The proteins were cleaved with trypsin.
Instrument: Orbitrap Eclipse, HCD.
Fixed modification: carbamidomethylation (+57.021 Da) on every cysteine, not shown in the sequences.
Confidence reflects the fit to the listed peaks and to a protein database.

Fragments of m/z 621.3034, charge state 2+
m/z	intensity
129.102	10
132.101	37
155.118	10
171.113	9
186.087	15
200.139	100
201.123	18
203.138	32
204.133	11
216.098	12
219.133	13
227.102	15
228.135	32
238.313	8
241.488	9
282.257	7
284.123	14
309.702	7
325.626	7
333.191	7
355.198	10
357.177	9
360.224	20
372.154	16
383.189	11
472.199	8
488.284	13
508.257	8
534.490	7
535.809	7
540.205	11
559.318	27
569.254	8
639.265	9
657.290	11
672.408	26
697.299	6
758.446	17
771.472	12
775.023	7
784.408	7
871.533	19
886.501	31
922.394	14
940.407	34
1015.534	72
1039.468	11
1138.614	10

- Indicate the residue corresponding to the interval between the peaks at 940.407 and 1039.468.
  gap=99.061; residue=valine (V); residue mass=99.068

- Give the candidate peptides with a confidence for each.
    GQGEGEVGPEVAL | confident

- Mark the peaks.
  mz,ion
132.101,y1+
940.407,b10+
203.138,y2+
372.154,b4+
186.087,b2+
284.123,internal GPE
922.394,b10-H2O+
383.189,internal EVGP
1039.468,b11+
657.290,b7+
540.205,b6-H2O+
639.265,b7-H2O+
Likely co-fragmented peptide: NIEDVIAQGVGK, charge 2, m/z 621.84; its peaks: y2+ 204.133, b2+ 228.135, b3+ 357.177, y4+ 360.224, y5+ 488.284, y6+ 559.318, y7+ 672.408, y8+ 771.472, y9+ 886.501